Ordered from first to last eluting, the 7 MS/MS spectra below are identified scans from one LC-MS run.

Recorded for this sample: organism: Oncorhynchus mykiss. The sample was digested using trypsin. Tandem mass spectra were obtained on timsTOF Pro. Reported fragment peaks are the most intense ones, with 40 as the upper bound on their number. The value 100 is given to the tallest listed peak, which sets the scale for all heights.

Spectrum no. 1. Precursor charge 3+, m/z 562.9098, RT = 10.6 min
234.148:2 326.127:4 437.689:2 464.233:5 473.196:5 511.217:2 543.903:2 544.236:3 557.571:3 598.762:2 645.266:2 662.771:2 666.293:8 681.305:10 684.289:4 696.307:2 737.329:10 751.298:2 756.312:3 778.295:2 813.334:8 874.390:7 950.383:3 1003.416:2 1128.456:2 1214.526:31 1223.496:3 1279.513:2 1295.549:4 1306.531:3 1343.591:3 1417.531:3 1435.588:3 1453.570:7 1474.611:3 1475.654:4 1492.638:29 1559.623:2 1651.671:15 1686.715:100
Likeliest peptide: GHMFPNEHASDTESK
Reliability: 99%
Share of listed intensity explained: 85% | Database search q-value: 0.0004 | Order not shown by the fragments: P5-N6, S10-D11, S14-K15
Peak annotations: precursor = 1686.72; y(11) = 1214.53; y(13) = 1492.64; y(7) = 737.33; y(12)²⁺ = 681.31; y(6) = 666.29; b(7) = 813.33; b(13) = 1453.57; y(8) = 874.39; y(4) = 464.23; b(4) = 473.20; b(3) = 326.13; b(6) = 684.29; y(12)-H2O = 1343.59; y(13)-H2O = 1474.61; b(11) = 1223.50; b(8) = 950.38; y(14)³⁺ iso1 = 544.24; b(13)-H2O = 1435.59; b(12)-H2O = 1306.53; b(12)²⁺ = 662.77; y(14)³⁺ = 543.90; y(9) = 1003.42; b(9)²⁺ = 511.22; y(11)-H2O²⁺ = 598.76; y(2) = 234.15

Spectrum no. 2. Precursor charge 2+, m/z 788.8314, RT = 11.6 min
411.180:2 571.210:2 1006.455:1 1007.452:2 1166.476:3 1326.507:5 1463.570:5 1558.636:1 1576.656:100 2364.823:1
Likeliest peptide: IHC(cam)C(cam)PEGSTC(cam)DIK
Reliability: 90%
Share of listed intensity explained: 97% | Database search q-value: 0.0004 | Order not shown by the fragments: P5-K13
Peak annotations: precursor = 1576.66; y(11) = 1326.51; y(12) = 1463.57; y(10) = 1166.48; b(3) = 411.18; b(4) = 571.21; y(9) = 1006.46

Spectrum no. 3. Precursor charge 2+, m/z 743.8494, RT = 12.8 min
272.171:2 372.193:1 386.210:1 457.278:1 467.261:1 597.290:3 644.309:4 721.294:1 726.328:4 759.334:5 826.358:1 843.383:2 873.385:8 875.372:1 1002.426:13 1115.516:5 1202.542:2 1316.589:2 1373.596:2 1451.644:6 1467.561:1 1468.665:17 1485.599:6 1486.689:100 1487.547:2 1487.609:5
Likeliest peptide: IGNSLENDGNSNPR
Reliability: 99%
Share of listed intensity explained: 77% | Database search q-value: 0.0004 | Order not shown by the fragments: G9-S11, P13-R14
Peak annotations: precursor = 1486.69; y(9) = 1002.43; y(8) = 873.39; y(10) = 1115.52; y(7) = 759.33; y(6) = 644.31; b(6)-NH3 = 597.29; y(2) = 272.17; y(11) = 1202.54; y(13) = 1373.60; y(12) = 1316.59; b(8) = 843.38; y(3) = 386.21; b(4) = 372.19; b(8)-NH3 = 826.36; b(5)-H2O = 467.26

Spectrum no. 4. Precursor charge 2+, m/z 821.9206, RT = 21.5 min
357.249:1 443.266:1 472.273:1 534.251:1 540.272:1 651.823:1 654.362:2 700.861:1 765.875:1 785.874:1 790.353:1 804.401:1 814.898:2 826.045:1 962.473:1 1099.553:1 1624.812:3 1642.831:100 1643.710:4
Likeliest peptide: LEVTTHDITVSQDGK
Reliability: 90%
Share of listed intensity explained: 83% | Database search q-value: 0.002 | Order not shown by the fragments: L1-E2, V3-T5, D7-V10, S11-K15
Peak annotations: precursor = 1642.83; y(13)²⁺ = 700.86; y(9) = 962.47; y(5) = 534.25; y(10) = 1099.55

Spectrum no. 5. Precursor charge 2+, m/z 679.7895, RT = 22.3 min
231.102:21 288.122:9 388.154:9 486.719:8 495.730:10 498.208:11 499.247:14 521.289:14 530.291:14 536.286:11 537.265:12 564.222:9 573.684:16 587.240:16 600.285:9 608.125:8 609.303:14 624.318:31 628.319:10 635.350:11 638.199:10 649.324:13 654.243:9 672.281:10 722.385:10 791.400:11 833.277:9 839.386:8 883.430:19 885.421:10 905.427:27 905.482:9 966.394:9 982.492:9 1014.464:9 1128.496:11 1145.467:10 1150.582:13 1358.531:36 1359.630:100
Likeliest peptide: TEDMC(cam)SVAFNGK
Reliability: 90%
Share of listed intensity explained: 7% | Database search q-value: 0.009 | Order not shown by the fragments: T1-E2, D3-C5, A8-K12
Peak annotations: y(6) = 635.35; y(5) = 536.29; y(10) = 1128.50; y(7) = 722.39

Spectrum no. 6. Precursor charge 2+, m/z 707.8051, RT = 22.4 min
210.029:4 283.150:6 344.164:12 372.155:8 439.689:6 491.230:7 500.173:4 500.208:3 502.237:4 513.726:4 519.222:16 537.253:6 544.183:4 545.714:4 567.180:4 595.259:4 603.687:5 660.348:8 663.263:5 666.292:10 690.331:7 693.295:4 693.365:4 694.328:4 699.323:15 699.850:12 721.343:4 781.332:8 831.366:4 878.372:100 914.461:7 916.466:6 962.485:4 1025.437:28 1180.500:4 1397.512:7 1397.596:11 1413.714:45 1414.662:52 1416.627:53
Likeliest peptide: EPYFPDESDSTK
Reliability: 90%
Share of listed intensity explained: 36% | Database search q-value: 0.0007 | Order not shown by the fragments: E1-Y3, S8-K12
Peak annotations: b(7) = 878.37; y(9) = 1025.44; b(4)-H2O = 519.22; y(6) = 666.29; b(3)-H2O = 372.16; y(7) = 781.33; y(5) = 537.25; y(8)²⁺ = 439.69

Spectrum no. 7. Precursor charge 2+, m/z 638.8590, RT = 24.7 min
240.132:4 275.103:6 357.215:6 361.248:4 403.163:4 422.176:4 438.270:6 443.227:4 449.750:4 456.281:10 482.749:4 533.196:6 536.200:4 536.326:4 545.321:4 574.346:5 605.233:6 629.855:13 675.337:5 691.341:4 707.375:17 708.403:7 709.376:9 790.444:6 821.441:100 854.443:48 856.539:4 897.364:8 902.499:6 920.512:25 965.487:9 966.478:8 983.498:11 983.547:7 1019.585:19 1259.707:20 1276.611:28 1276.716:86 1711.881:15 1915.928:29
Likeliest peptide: EKVVPLTTDFK
Reliability: 99%
Share of listed intensity explained: 54% | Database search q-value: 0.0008 | Order not shown by the fragments: P5-D9, F10-K11
Peak annotations: y(7) = 821.44; precursor = 1276.72; y(8) = 920.51; y(9) = 1019.59; y(6)-NH3 = 707.38; precursor-H2O²⁺ = 629.86; b(4) = 456.28; b(9) = 983.55; b(3) = 357.22; b(4)-H2O = 438.27; y(8)-H2O = 902.50; y(10)²⁺ = 574.35; int PLTTDF = 675.34; b(2)-H2O = 240.13